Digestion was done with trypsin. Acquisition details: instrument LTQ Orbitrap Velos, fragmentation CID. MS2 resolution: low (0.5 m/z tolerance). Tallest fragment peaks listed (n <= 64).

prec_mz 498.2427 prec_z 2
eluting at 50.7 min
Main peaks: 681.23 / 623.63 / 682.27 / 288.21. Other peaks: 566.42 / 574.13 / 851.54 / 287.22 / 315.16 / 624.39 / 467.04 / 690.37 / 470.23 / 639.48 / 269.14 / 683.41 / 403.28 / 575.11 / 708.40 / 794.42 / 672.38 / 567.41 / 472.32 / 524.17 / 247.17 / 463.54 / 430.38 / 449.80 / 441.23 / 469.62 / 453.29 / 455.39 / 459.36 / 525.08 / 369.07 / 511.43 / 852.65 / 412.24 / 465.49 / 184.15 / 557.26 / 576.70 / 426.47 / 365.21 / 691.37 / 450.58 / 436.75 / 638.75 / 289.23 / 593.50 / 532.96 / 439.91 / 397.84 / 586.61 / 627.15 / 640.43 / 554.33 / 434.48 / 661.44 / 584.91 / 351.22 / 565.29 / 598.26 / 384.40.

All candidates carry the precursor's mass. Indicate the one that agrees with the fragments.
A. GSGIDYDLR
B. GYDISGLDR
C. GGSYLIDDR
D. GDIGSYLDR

(A)
b and y ions that find a matching peak: 13 for A, 3 for B, 5 for C and 6 for D.

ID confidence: 99%
Marked peaks: y5 (681.23); y5 isotope (682.27); y2 (288.21); y4 (566.42); y7 (851.54); a4 (287.22); b4 (315.16); b7-H2O (690.37); y3 (403.28); b7 (708.40); y6 (794.42); y4 isotope (567.41); y7 isotope (852.65); b5-H2O (412.24); b3-H2O (184.15); b7-H2O isotope (691.37)